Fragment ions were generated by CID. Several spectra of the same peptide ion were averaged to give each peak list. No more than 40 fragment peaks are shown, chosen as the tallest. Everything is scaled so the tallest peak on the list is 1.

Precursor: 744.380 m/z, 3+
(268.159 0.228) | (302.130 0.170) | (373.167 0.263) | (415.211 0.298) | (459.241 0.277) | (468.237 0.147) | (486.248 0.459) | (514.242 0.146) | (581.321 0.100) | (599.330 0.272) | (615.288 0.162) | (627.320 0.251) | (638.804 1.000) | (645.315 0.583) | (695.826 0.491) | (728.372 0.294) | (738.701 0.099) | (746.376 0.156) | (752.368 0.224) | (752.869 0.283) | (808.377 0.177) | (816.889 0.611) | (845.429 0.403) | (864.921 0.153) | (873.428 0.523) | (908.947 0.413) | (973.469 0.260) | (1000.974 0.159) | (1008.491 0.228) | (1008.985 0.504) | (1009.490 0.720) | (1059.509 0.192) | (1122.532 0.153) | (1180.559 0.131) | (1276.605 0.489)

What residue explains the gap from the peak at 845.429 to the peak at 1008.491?
They sit 163.062 apart, and that matches tyrosine (Y) (residue mass 163.063).

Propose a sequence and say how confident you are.
LTAEAIELNPGNYTVWHFR
How sure: 99%
Alternatives: none

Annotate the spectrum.
b(3)-18 = 268.159, TAE internal = 302.130, TAEA internal = 373.167, b(4) = 415.211, y(3) = 459.241, b(5)-18 = 468.237, b(5) = 486.248, b(6)-18 = 581.321, b(6) = 599.330, y(10)^2 = 638.804, y(4) = 645.315, y(11)^2 = 695.826, b(7) = 728.372, y(12)^2 = 752.368, y(12)^2 M+1 = 752.869, y(13)-17^2 = 808.377, y(13)^2 = 816.889, y(6) = 845.429, y(14)-17^2 = 864.921, y(14)^2 = 873.428, y(15)^2 = 908.947, y(16)^2 = 973.469, y(7) = 1008.491, y(17)^2 = 1008.985, y(17)^2 M+1 = 1009.490, y(18)^2 = 1059.509, y(8) = 1122.532, y(10) = 1276.605

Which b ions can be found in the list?
b4, b5, b6 and b7.

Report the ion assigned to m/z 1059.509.
Ion y(18)^2 is the peak at m/z 1059.509: the last 18 residues (TAEAIELNPGNYTVWHFR), charge 2+.

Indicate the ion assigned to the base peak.
At m/z 638.804: y(10)^2, corresponding to the last 10 residues (PGNYTVWHFR), charge 2+.

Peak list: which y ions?
y3, y4, y6, y7, y8, y10, y11, y12, y13, y14, y15, y16, y17 and y18.